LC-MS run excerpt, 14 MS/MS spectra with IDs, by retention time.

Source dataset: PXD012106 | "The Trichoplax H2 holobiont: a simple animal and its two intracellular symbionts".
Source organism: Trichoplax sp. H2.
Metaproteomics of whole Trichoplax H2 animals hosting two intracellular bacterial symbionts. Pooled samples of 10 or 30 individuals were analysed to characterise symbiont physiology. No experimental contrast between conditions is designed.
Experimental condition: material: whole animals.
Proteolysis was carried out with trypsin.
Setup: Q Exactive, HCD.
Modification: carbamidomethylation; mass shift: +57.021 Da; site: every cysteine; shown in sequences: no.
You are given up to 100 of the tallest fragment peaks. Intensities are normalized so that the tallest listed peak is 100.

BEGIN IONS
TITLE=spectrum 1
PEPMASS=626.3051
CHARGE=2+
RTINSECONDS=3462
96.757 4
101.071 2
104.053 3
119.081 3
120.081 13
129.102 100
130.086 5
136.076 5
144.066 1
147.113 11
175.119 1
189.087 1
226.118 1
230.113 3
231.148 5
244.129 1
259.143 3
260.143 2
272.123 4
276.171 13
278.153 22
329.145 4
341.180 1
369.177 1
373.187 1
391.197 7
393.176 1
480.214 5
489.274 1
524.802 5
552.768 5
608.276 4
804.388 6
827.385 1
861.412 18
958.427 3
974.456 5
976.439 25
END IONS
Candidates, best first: {"FKDGPVQSDMK": "very strong"}
Modifications: none; Chemical formula: C54H86N14O18S; Explained intensity: 86%
Assignments:
101.071,Imm-Q
104.053,Imm-M
120.081,Imm-F
129.102,y1-H2O
130.086,y1-NH3
147.113,y1
244.129,KD internal
259.143,b2-NH3
260.143,y2-H2O
276.171,b2
278.153,y2
369.177,DGPV internal
373.187,b3-H2O
391.197,b3
393.176,y3
480.214,y4
552.768,y10^2+
608.276,y5
804.388,y7
861.412,y8
958.427,y9-H2O
974.456,b9
976.439,y9

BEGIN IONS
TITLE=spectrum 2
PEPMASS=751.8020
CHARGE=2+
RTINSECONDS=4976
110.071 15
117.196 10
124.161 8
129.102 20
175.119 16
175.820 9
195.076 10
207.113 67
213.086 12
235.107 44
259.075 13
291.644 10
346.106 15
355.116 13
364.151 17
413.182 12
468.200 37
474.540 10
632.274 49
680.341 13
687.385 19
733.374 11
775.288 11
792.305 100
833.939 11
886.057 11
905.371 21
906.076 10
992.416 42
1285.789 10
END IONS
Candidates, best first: {"SFEM[Oxidation]SICDNNNR": "very strong"}
Modifications: oxidation on M4; Chemical formula: C58H91N19O24S2; Explained intensity: 52%; From protein: Phospholipid scramblase (TRIADDRAFT_24205, B3RTR2)
Assignments:
175.119,y1
207.113,a2
235.107,b2
364.151,b3
632.274,y5
792.305,y6
992.416,y8

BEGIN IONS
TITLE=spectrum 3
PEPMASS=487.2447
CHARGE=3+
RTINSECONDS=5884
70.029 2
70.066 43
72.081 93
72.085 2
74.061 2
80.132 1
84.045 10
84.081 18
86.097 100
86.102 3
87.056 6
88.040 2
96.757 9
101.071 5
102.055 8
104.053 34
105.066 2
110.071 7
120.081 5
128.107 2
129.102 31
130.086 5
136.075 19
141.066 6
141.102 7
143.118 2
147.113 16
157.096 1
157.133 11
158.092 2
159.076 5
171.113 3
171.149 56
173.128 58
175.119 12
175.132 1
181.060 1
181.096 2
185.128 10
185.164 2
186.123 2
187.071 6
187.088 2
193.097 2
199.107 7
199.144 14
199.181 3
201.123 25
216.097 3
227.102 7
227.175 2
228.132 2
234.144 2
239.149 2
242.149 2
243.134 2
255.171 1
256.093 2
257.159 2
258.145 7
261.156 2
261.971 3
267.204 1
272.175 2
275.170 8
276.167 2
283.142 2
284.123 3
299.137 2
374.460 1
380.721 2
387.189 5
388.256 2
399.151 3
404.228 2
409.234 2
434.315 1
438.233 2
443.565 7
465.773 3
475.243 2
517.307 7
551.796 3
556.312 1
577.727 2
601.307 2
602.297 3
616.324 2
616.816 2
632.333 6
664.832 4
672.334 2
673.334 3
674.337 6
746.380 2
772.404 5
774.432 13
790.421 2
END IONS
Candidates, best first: {"MPEGDLGKDIQTR": "very strong"}
Modifications: none; Chemical formula: C60H102N18O22S; Explained intensity: 34%; From protein: Eukaryotic translation initiation factor 5A (TRIADDRAFT_27257, B3RZU6)
Assignments:
70.066,Imm-P
74.061,Imm-T
84.045,Imm-E-H2O
84.081,Imm-K-NH3
86.097,Imm-L/I
88.040,Imm-D
101.071,Imm-Q
102.055,Imm-E
104.053,Imm-M
158.092,y1-NH3
175.119,y1
276.167,y2
284.123,PEG internal
380.721,y6^2+
399.151,PEGD internal
404.228,y3
409.234,y7^2+
443.565,y12^3+
465.773,y8^2+
517.307,y4
551.796,y10^2+
616.324,y11^2+
632.333,y5
664.832,y12^2+

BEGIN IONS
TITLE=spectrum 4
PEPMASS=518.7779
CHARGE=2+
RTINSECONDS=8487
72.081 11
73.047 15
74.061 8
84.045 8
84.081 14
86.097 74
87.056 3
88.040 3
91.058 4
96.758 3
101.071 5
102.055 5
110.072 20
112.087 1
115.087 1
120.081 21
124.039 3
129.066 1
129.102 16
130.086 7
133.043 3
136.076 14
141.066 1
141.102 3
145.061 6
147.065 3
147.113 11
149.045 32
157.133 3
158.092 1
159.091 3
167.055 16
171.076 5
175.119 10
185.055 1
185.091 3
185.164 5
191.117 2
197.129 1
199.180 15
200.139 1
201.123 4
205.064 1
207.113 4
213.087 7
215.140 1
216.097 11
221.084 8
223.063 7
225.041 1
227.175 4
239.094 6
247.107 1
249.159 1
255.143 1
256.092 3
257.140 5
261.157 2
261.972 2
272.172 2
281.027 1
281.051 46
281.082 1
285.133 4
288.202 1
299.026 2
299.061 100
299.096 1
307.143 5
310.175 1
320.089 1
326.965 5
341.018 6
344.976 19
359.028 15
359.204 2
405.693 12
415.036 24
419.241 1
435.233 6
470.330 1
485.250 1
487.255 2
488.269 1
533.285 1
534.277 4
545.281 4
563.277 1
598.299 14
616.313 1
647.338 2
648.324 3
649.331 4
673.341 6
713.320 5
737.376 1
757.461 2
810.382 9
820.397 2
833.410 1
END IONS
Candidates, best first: {"ILPDYPYR": "very strong"}
Modifications: none; Chemical formula: C50H73N11O13; Explained intensity: 22%; From protein: Lipoxygenase domain-containing protein (TRIADDRAFT_63720, B3RR87)
Assignments:
86.097,Imm-L/I
88.040,Imm-D
112.087,Imm-R-NH3
136.076,Imm-Y
158.092,y1-NH3
175.119,y1
199.180,a2
227.175,b2
405.693,y6^2+
435.233,y3
598.299,y4
713.320,y5
810.382,y6

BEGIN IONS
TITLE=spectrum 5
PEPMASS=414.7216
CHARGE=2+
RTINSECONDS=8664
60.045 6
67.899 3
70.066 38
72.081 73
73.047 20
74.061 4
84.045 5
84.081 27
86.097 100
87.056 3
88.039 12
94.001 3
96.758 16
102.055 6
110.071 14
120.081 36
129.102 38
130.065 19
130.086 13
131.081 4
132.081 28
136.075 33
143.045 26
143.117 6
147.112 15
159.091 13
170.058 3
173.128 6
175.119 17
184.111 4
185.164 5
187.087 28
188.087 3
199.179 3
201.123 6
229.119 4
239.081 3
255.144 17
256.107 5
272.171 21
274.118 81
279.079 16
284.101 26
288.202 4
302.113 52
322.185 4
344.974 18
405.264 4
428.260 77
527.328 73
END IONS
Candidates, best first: {"DWVGVPR": "strong"}
Modifications: none; Chemical formula: C38H57N11O10; Explained intensity: 48%; From protein: Cytochrome b5 heme-binding domain-containing protein (TRIADDRAFT_16260, B3S4F0)
Assignments:
70.066,Imm-P
72.081,Imm-V
88.039,a1
159.091,Imm-W
175.119,y1
255.144,y2-NH3
272.171,y2
274.118,a2
284.101,b2-H2O
302.113,b2
428.260,y4
527.328,y5

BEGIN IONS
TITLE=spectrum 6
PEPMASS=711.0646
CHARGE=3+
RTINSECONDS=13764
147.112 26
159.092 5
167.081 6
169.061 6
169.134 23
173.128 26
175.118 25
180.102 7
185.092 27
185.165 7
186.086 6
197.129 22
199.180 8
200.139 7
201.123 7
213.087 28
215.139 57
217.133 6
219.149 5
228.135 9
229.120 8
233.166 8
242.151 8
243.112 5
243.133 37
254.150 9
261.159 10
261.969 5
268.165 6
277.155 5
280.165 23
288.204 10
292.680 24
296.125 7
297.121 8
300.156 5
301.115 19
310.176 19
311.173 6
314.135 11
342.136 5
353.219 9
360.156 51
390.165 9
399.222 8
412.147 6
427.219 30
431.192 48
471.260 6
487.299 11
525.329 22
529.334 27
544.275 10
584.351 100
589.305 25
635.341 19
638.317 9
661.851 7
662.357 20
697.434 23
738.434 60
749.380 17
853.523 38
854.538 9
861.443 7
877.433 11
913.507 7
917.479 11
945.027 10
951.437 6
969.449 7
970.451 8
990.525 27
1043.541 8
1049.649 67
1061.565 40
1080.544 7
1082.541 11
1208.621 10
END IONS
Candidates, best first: {"LEGQDLPSELPVGVIPPSKR": "very strong"}
Modifications: none; Chemical formula: C95H159N25O30; Explained intensity: 45%; From protein: Uncharacterized protein (TRIADDRAFT_18691, B3RLI5)
Assignments:
175.118,y1
215.139,a2
243.133,b2
254.150,PVG internal
292.680,y5^2+
296.125,PSE-H2O internal
300.156,b3
301.115,GQD internal
314.135,PSE internal
353.219,PVGV internal
427.219,LPSE internal
487.299,y4
525.329,y10^2+
584.351,y5
638.317,b6-H2O
697.434,y6
738.434,y14^2+
853.523,y8
945.027,y18^2+
951.437,b9-H2O
969.449,b9
970.451,b9 13C
1049.649,y10
1082.541,b10

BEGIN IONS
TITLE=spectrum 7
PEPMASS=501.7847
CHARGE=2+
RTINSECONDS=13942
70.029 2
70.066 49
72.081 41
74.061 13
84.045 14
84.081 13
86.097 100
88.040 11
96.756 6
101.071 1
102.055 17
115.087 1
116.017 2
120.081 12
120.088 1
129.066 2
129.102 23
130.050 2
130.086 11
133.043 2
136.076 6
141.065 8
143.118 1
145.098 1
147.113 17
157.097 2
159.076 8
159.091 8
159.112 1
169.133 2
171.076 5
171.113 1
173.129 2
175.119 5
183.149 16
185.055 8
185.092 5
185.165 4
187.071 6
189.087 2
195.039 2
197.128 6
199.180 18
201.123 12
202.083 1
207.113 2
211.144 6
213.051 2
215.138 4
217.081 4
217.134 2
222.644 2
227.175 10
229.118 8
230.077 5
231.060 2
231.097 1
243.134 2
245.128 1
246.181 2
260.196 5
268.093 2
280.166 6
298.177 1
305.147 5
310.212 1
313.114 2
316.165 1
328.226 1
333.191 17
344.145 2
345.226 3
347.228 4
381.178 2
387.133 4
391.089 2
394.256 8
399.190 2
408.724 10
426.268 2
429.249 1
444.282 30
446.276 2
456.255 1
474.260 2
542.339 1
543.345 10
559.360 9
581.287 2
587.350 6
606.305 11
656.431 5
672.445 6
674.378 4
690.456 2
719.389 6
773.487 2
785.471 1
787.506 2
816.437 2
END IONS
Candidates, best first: {"DNTILLWK": "very strong"}
Modifications: none; Chemical formula: C47H75N11O13; Explained intensity: 35%; From protein: Uncharacterized protein (TRIADDRAFT_63428, B3SAR2)
Assignments:
74.061,Imm-T
84.081,Imm-K-NH3
86.097,Imm-L/I
88.040,a1
129.102,y1-H2O
130.086,y1-NH3
147.113,y1
159.091,Imm-W
202.083,a2
213.051,b2-NH3
230.077,b2
313.114,b3-H2O
316.165,y2-NH3
333.191,y2
429.249,y3-NH3
446.276,y3
542.339,y4-NH3
559.360,y4
672.445,y5
773.487,y6

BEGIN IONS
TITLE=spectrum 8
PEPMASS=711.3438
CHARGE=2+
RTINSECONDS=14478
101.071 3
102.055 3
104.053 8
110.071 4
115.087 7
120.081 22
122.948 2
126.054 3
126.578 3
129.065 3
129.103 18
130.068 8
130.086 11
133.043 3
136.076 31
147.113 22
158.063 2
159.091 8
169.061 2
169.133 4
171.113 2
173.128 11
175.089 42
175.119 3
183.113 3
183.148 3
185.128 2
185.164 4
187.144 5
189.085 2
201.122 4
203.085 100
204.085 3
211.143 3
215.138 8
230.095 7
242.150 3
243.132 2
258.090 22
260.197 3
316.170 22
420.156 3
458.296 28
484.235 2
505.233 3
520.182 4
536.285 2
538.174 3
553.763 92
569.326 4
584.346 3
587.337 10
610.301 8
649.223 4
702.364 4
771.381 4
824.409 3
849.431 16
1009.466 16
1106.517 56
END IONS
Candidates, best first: {"MALPCFDEPTLK": "very strong"}
Modifications: only the fixed ones; Chemical formula: C63H100N14O19S2; Explained intensity: 81%; From protein: Aminopeptidase (TRIADDRAFT_36517, B3S7T8)
Assignments:
102.055,Imm-E
104.053,Imm-M
120.081,Imm-F
129.103,y1-H2O
130.086,y1-NH3
133.043,Imm-C(cam)
147.113,y1
175.089,a2
183.148,LP-CO internal
185.128,AL internal
187.144,TL-CO internal
203.085,b2
204.085,b2 13C
211.143,LP internal
215.138,TL internal
230.095,PC-CO internal
258.090,PC internal
260.197,y2
316.170,b3
458.296,y4
505.233,y8^2+
520.182,PCFD internal
553.763,y9^2+
569.326,y5-H2O
587.337,y5
610.301,y10^2+
649.223,PCFDE internal
702.364,y6
849.431,y7
1009.466,y8
1106.517,y9

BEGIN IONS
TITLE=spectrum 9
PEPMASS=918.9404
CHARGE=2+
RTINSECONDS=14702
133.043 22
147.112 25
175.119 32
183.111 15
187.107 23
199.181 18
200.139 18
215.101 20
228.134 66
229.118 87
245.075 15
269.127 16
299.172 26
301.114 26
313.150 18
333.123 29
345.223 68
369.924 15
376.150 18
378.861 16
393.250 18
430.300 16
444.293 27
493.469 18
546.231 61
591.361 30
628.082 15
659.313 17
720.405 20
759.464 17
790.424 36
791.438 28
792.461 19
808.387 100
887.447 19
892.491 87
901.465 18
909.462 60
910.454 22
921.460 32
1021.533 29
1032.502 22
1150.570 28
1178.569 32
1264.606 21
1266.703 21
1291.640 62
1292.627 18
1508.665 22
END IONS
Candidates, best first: {"M[Oxidation]GQNVLEQLGQDDFVK": "strong"}
Modifications: oxidation on M1; Chemical formula: C78H125N21O28S; Explained intensity: 30%; From protein: phosphoenolpyruvate carboxykinase (GTP) (TRIADDRAFT_49773, B3RIR2)
Assignments:
147.112,y1
299.172,QLG internal
301.114,GQD internal
333.123,b3
393.250,y3
546.231,b5
659.313,b6
808.387,y7
921.460,y8
1032.502,y9-NH3
1178.569,y10
1291.640,y11
Likely interfering peptide: IDVDENEETAEFVGIR/2 at m/z 918.44, with y1 175.119, b2 229.118, y3 345.223, y4 444.293, y5 591.361, y6 720.405, y7 791.438, y8 892.491, y9 1021.533, y10 1150.570, y11 1264.606

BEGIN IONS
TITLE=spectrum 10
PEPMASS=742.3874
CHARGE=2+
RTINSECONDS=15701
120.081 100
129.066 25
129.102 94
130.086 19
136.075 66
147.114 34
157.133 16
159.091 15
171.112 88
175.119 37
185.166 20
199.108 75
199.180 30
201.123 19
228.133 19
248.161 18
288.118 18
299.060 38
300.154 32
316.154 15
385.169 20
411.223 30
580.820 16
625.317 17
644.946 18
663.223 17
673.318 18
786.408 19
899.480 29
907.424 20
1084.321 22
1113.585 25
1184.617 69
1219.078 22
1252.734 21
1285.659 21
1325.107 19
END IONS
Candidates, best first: {"TPTADVLIFDYTK": "very strong"}
Modifications: none; Chemical formula: C69H106N14O22; Explained intensity: 66%; From protein: Retinoblastoma-binding protein 4 (TRIADDRAFT_60968, B3S9N2)
Assignments:
120.081,Imm-F
129.102,y1-H2O
130.086,y1-NH3
136.075,Imm-Y
147.114,y1
171.112,a2
199.108,b2
248.161,y2
288.118,TAD internal
300.154,b3
385.169,PTAD internal
411.223,y3
673.318,y5
786.408,y6
899.480,y7
1113.585,y9
1184.617,y10
1285.659,y11

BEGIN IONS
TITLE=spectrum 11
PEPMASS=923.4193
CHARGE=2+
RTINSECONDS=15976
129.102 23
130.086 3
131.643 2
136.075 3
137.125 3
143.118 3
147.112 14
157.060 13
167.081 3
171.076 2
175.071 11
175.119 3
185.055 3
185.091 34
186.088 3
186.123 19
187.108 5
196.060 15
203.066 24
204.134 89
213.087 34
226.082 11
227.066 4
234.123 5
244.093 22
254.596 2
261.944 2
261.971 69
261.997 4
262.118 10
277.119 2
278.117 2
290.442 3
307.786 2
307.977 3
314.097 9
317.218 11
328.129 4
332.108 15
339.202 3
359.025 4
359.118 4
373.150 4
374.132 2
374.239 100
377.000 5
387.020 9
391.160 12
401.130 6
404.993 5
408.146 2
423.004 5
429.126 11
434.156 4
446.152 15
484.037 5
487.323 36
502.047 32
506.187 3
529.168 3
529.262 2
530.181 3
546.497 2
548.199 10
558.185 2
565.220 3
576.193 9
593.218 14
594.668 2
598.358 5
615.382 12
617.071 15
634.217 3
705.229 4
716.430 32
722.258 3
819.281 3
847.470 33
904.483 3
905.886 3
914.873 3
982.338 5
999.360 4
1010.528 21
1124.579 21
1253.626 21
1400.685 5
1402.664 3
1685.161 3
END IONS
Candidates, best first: {"SDENFENYMTQIGIGK": "very strong"}
Modifications: none; Chemical formula: C79H120N20O29S; Explained intensity: 65%; From protein: Uncharacterized protein (TRIADDRAFT_59086, B3S4H4)
Assignments:
129.102,y1-H2O
130.086,y1-NH3
136.075,Imm-Y
147.112,y1
175.071,a2
185.055,b2-H2O
186.123,y2-H2O
187.108,y2-NH3
203.066,b2
204.134,y2
226.082,EN-H2O internal
234.123,NF-CO internal
244.093,EN internal
262.118,NF internal
277.119,FE internal
314.097,b3-H2O
317.218,y3
332.108,b3
359.118,DEN internal
373.150,ENF-H2O internal
374.239,y4
391.160,ENF internal
429.126,b4-NH3
446.152,b4
487.323,y5
506.187,DENF internal
565.220,a5
576.193,b5-NH3
593.218,b5
598.358,y6-NH3
615.382,y6
705.229,b6-NH3
716.430,y7
722.258,b6
819.281,b7-NH3
847.470,y8
982.338,b8-NH3
999.360,b8
1010.528,y9
1124.579,y10
1253.626,y11
1400.685,y12

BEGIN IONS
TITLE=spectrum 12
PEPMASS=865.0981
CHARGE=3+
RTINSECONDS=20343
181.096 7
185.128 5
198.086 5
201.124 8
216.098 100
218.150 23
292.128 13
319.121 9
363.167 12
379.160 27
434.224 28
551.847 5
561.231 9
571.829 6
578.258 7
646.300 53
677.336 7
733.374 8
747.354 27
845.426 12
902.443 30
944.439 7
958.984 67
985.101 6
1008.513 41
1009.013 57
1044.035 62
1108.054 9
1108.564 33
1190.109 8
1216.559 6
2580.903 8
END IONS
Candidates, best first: {"TNYQAVLDSIREQSQITPDSEAK": "strong"}
Modifications: none; Chemical formula: C109H177N31O42; Explained intensity: 82%; From protein: ATP synthase subunit alpha (TRIADDRAFT_63713, B3RR48)
Assignments:
198.086,b2-H2O
201.124,y2-NH3
216.098,b2
218.150,y2
292.128,YQ internal
363.167,YQA internal
379.160,b3
434.224,y4
561.231,b5-NH3
578.258,b5
646.300,y6
747.354,y7
902.443,y16^2+
958.984,y17^2+
1008.513,y18^2+
1009.013,y18^2+ 13C
1044.035,y19^2+
1108.054,y20^2+

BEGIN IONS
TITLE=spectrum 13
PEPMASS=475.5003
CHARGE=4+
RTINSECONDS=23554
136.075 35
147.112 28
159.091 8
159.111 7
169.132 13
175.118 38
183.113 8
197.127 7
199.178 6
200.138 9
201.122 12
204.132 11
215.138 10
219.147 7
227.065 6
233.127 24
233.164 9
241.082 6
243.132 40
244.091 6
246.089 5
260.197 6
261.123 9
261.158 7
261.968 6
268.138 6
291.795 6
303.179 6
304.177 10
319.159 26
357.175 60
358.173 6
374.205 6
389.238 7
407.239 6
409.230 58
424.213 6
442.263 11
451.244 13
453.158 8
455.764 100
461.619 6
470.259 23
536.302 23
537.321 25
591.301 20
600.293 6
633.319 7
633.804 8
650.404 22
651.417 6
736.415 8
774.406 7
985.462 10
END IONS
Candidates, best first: {"LENLFQEDPYLKPHR": "very strong"}
Modifications: none; Chemical formula: C87H131N23O25; Explained intensity: 63%; From protein: 1,4-alpha-glucan branching enzyme (TRIADDRAFT_49690, B3RLP8)
Assignments:
136.075,Imm-Y
175.118,y1
215.138,a2
233.127,PY-CO internal
233.164,LF-CO internal
243.132,b2
244.091,EN internal
261.123,PY internal
261.158,LF internal
304.177,y7^3+
357.175,b3
374.205,PYL internal
407.239,y6^2+
409.230,y3
442.263,a4
455.764,y7^2+
470.259,b4
537.321,y4
600.293,b5-NH3
633.319,y10-NH3^2+
650.404,y5
736.415,PYLKPH internal

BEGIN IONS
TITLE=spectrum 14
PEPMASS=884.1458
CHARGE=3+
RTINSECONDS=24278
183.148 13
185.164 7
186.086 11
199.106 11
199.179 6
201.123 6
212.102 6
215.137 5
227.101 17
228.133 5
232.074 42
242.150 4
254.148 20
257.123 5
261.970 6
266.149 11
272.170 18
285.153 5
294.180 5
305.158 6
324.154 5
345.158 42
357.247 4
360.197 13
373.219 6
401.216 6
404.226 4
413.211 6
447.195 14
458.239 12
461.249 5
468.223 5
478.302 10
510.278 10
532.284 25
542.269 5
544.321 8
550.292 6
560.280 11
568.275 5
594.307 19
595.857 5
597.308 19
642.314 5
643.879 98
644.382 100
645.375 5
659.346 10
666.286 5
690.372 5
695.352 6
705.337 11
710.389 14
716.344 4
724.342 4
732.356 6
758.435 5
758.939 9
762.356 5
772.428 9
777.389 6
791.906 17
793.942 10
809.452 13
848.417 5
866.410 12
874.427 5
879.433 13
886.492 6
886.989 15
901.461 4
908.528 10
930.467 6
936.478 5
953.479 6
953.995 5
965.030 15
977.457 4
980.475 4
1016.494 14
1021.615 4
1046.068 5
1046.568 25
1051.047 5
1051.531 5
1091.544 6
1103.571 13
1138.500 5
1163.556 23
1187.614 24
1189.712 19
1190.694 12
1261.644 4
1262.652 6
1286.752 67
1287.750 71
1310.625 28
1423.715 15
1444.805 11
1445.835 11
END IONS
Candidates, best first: {"AGGFGGIYGVGQAASAPPALVVLSHTPR": "very strong"}
Modifications: none; Chemical formula: C120H188N34O34; Explained intensity: 48%; From protein: Cytosol aminopeptidase domain-containing protein (TRIADDRAFT_37059, B3RJ17)
Assignments:
186.086,b3
228.133,GGI internal
257.123,GQA internal
266.149,APP internal
272.170,y2
285.153,VGQ internal
373.219,y3
447.195,b6
478.302,PPALV internal
510.278,y4
532.284,a7
542.269,b7-H2O
560.280,b7
597.308,y5
643.879,y12^2+
644.382,y12^2+ 13C
705.337,b8-H2O
710.389,y6
758.435,y15^2+
762.356,b9-H2O
793.942,y16^2+
809.452,y7
879.433,b10
886.492,y18^2+
908.528,y8
1021.615,y9
1046.068,y21^2+
1189.712,y11
1286.752,y12
1287.750,y12 13C
1444.805,y14